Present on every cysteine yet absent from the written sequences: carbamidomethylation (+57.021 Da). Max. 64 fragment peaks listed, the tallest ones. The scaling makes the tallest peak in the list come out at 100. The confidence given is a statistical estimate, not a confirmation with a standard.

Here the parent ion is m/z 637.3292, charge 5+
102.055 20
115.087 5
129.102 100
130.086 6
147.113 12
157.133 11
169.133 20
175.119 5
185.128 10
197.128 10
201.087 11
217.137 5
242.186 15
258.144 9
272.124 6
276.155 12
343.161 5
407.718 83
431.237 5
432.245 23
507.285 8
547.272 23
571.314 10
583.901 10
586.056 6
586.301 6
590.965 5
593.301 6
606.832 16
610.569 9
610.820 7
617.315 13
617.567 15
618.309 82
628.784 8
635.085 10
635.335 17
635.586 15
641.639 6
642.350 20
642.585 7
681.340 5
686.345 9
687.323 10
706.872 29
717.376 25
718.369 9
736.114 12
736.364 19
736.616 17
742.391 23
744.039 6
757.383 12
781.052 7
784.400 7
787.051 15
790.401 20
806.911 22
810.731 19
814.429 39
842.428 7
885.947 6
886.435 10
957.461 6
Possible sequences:
1) LKGEKKDDVQAAEAEANKKDEAPVADGVEK - 0.99
Modifications: none | From protein: Neuromodulin (GAP43, P17677) | Measured neutral mass: 3181.610 Da | Order not fixed by the main ion series: L1-K2, G3-V9, N17-A22, G27-V28
Fragment assignments:
147.11 y1
276.16 y2
432.25 y4
547.27 y5
618.31 y6
717.38 y7
814.43 y8
407.72 y8(2+)
885.95 y17(2+)
590.97 y17(3+)
681.34 y20(3+)
242.19 b2
507.29 b9(2+)
571.31 b10(2+)
606.83 b11(2+)
642.35 b12(2+)
706.87 b13(2+)
742.39 b14(2+)
806.91 b15(2+)
842.43 b16(2+)
790.40 b22(3+)
129.10 y1-H2O
130.09 y1-NH3
258.14 y2-H2O
169.13 internal-PV-CO
197.13 internal-PV
201.09 internal-AE
272.12 internal-AAE
343.16 internal-DVQ
102.06 imm E

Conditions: Taxonomy: Homo sapiens. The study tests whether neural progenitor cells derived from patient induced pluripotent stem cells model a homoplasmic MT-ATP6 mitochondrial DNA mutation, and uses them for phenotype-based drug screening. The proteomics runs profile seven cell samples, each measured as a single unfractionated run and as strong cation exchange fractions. The peptides result from digestion with trypsin. Precursor fragmentation: HCD.